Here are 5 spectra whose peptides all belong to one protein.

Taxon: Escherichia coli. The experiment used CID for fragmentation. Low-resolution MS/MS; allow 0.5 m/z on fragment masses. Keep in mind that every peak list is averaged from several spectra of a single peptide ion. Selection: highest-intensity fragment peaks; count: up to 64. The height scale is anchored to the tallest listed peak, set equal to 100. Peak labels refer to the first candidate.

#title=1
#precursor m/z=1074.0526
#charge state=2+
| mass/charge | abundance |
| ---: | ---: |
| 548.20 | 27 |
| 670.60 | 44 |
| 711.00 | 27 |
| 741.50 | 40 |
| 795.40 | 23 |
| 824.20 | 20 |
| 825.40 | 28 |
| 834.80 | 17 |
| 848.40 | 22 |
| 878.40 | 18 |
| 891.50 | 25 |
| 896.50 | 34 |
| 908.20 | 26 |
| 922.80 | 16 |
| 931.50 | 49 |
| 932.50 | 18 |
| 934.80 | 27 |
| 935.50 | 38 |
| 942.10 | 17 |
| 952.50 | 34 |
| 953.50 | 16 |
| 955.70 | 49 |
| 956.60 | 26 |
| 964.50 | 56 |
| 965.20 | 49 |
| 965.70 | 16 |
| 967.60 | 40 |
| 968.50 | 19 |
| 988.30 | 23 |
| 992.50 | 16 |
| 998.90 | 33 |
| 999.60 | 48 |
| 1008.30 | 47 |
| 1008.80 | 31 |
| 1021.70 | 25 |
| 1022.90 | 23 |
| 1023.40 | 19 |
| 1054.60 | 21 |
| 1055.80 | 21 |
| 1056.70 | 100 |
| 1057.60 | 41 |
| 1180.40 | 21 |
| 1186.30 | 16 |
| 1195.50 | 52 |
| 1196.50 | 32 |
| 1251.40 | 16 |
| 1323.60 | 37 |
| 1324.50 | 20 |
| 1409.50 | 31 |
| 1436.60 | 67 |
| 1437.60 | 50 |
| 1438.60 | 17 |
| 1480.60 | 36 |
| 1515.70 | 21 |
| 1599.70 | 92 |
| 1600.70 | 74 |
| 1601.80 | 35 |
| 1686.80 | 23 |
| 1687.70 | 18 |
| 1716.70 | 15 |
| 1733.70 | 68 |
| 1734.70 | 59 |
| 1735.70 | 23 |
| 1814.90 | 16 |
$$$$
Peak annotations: 548.20 (y5), 711.00 (y6 +Y), 824.20 (y7 +L), 952.50 (y8 +Q), 1180.40 (y10 +LD), 1251.40 (y11 +A), 1733.70 (y16), 931.50 (y17++ +K), 988.30 (y18++ +L), 825.40 (b8), 896.50 (b9 +A), 967.60 (b10 +A), 1195.50 (b12 +LD), 1323.60 (b13 +Q), 1436.60 (b14 +L), 1599.70 (b15 +Y), 1686.80 (b16 +S), 1814.90 (b17 +Q), 964.50 (b18++ +L), 1716.70 (y16-NH3), 878.40 (b9-H2O), 953.50 (y8 isotope), 968.50 (b10 isotope), 1196.50 (b12 isotope), 1324.50 (b13 isotope), 1437.60 (b14 isotope), 1600.70 (b15 isotope), 1687.70 (b16 isotope), 1734.70 (y16 isotope)
Assignment: ATLKPEGQAALDQLYSQLSN - 0.99

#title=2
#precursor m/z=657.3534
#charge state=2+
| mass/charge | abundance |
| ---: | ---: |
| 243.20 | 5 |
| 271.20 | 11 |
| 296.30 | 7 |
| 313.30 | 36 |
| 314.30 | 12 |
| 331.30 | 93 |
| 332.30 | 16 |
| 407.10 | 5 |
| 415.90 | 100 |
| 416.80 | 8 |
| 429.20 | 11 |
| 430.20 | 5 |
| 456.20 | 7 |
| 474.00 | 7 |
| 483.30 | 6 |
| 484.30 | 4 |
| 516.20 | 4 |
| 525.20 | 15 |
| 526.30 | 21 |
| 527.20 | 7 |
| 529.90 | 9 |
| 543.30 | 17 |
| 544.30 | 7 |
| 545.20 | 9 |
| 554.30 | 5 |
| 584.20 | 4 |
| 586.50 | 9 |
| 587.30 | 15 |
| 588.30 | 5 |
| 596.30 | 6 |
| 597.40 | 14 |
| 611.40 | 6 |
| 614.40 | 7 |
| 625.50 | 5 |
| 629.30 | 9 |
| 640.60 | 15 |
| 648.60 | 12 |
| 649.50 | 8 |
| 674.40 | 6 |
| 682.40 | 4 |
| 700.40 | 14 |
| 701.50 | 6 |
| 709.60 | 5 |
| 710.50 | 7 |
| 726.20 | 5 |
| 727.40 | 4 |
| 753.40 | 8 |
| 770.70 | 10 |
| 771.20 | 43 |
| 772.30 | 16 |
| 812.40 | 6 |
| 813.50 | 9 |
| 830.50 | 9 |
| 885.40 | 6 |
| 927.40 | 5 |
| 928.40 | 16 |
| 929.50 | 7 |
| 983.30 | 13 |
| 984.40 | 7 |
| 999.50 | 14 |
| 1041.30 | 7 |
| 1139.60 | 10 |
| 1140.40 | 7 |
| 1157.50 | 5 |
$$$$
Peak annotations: 331.30 (y2 +RR), 543.30 (y4 +PD), 614.40 (y5 +A), 830.50 (y7 +CL), 415.90 (y7++), 529.90 (y9++ +ID), 586.50 (y10++ +L), 484.30 (b5), 587.30 (b6 +C), 700.40 (b7 +L), 1139.60 (b11), 313.30 (y2-H2O), 429.20 (y3-NH3), 525.20 (y4-H2O), 526.30 (y4-NH3), 596.30 (y5-H2O), 597.40 (y5-NH3), 710.50 (y6-NH3), 812.40 (y7-H2O), 813.50 (y7-NH3), 927.40 (y8-H2O), 928.40 (y8-NH3), 682.40 (b7-H2O), 753.40 (b8-H2O), 456.20 (a5), 648.60 (precursor-H2O++), 527.20 (y4-NH3 isotope), 544.30 (y4 isotope), 588.30 (b6 isotope), 701.50 (b7 isotope), 929.50 (y8-NH3 isotope), 1140.40 (b11 isotope)
Assignment: AALIDCLAPDRR - 0.99

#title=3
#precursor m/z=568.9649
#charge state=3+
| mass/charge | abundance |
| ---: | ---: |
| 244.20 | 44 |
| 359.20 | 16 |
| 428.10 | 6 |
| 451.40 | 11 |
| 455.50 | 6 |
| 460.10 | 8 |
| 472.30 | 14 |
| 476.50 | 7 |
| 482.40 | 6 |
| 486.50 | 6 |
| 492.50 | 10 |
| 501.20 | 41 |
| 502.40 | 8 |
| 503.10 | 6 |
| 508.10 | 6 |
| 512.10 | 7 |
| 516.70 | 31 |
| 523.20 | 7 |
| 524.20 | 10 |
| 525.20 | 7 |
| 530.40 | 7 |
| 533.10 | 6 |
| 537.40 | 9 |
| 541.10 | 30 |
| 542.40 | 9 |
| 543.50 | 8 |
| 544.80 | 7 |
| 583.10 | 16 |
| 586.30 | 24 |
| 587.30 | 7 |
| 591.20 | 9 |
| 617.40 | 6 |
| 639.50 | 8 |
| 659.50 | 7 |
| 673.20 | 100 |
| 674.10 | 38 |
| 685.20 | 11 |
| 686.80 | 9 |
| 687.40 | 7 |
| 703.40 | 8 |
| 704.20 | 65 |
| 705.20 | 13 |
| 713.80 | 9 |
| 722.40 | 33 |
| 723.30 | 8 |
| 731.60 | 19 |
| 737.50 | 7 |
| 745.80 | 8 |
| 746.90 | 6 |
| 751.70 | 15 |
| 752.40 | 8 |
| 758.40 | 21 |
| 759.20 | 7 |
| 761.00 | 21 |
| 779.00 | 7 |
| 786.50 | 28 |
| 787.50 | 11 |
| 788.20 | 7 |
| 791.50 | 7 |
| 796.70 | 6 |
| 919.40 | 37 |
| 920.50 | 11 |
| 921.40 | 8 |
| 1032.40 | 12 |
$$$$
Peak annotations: 244.20 (y2 +PK), 359.20 (y3 +D), 472.30 (y4 +L), 586.30 (y5 +N), 673.20 (y6 +S), 786.50 (y7 +L), 501.20 (y9++ +SQ), 583.10 (y10++ +Y), 639.50 (y11++ +L), 703.40 (y12++ +Q), 761.00 (y13++ +D), 428.10 (b4), 541.10 (b5 +L), 704.20 (b6 +Y), 791.50 (b7 +S), 919.40 (b8 +Q), 1032.40 (b9 +L), 516.70 (b9++), 617.40 (b11++ +SN), 731.60 (b13++ +LD), 523.20 (b5-H2O), 524.20 (b5-NH3), 687.40 (b6-NH3), 451.40 (b8-H2O++), 722.40 (b13-H2O++), 587.30 (y5 isotope), 705.20 (b6 isotope), 787.50 (y7 isotope), 920.50 (b8 isotope)
Assignment: ALDQLYSQLSNLDPK - 0.99

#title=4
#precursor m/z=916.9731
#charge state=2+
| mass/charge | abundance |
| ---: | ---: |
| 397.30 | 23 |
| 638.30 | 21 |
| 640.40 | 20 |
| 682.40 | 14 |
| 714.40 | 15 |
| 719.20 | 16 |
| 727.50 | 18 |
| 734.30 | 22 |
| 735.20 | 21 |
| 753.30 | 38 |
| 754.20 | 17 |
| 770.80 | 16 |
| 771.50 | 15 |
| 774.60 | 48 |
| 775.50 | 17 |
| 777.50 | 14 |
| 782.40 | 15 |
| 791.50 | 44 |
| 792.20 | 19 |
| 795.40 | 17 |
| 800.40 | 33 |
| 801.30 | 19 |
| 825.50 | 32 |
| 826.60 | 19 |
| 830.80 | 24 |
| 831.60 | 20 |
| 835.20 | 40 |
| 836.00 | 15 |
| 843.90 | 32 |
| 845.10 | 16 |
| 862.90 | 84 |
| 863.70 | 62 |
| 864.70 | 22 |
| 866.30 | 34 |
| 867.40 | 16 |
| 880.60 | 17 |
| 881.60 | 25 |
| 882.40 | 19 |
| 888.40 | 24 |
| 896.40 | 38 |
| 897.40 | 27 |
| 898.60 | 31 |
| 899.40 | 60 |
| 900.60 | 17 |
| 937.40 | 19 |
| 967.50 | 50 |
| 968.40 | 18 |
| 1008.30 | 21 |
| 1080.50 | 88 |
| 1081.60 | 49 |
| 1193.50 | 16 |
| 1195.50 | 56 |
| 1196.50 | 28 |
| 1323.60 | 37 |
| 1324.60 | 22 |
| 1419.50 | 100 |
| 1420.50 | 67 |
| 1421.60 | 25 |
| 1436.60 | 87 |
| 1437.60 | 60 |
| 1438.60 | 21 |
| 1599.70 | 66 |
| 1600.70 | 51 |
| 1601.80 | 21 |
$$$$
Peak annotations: 638.30 (y5), 753.30 (y6 +D), 866.30 (y7 +L), 937.40 (y8 +A), 1008.30 (y9 +A), 1193.50 (y11 +GQ), 1419.50 (y13 +PE), 774.60 (y14++ +K), 830.80 (y15++ +L), 881.60 (y16++ +T), 640.40 (b6), 825.50 (b8 +GQ), 896.40 (b9 +A), 967.50 (b10 +A), 1080.50 (b11 +L), 1195.50 (b12 +D), 1323.60 (b13 +Q), 1436.60 (b14 +L), 1599.70 (b15 +Y), 800.40 (b15++), 843.90 (b16++ +S), 754.20 (y6 isotope), 826.60 (b8 isotope), 867.40 (y7 isotope), 897.40 (b9 isotope), 968.40 (b10 isotope), 1081.60 (b11 isotope), 1196.50 (b12 isotope), 1324.60 (b13 isotope), 1420.50 (y13 isotope), 1437.60 (b14 isotope), 1600.70 (b15 isotope)
Assignment: ATLKPEGQAALDQLYSQ - 0.99

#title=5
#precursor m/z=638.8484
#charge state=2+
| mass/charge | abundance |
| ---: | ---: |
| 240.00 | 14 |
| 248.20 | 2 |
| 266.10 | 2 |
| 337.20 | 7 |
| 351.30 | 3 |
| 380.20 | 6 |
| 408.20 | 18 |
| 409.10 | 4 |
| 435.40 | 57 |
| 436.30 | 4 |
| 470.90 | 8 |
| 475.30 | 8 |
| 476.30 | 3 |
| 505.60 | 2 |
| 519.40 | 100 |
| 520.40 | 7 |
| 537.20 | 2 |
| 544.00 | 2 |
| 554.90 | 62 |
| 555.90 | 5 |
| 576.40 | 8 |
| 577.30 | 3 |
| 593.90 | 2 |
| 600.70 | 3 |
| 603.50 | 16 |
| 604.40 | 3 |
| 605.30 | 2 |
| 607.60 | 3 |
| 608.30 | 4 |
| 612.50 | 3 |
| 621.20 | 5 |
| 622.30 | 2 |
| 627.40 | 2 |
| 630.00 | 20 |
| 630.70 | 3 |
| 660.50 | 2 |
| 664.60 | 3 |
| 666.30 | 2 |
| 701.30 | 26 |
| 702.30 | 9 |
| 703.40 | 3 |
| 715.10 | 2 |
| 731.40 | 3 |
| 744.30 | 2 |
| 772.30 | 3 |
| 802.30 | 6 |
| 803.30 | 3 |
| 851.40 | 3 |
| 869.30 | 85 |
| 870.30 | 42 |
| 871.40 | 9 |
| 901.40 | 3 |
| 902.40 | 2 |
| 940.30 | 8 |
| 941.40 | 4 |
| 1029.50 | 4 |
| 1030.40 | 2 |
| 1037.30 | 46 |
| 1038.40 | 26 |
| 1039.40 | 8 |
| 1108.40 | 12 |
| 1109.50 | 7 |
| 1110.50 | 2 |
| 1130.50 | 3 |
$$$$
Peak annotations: 475.30 (y4), 701.30 (y6 +PE), 351.30 (y6++), 772.30 (y7 +A), 869.30 (y8 +P), 435.40 (y8++), 940.30 (y9 +A), 470.90 (y9++), 1037.30 (y10 +P), 519.40 (y10++), 1108.40 (y11 +A), 554.90 (y11++), 603.50 (y12++ +P), 240.00 (b3 +APA), 337.20 (b4 +P), 408.20 (b5 +A), 576.40 (b7 +PA), 802.30 (b9 +PE), 901.40 (b10 +V), 1029.50 (b11 +Q), 1130.50 (b12 +T), 851.40 (y8-H2O), 380.20 (a5), 630.00 (precursor-H2O++), 409.10 (b5 isotope), 476.30 (y4 isotope), 577.30 (b7 isotope), 702.30 (y6 isotope), 803.30 (b9 isotope), 870.30 (y8 isotope), 902.40 (b10 isotope), 941.40 (y9 isotope), 1030.40 (b11 isotope), 1038.40 (y10 isotope), 1109.50 (y11 isotope)
Assignment: APAPAPAPEVQTK - 0.99

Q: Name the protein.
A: Outer membrane protein A (ompA, P0A910).

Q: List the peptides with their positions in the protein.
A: APAPAPAPEVQTK (201-213), ATLKPEGQAALDQLYSQ (228-244), ATLKPEGQAALDQLYSQLSN (228-247), ALDQLYSQLSNLDPK (237-251), AALIDCLAPDRR (318-329).

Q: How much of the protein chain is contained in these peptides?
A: The protein has 346 residues and they cover 49 of them (14%).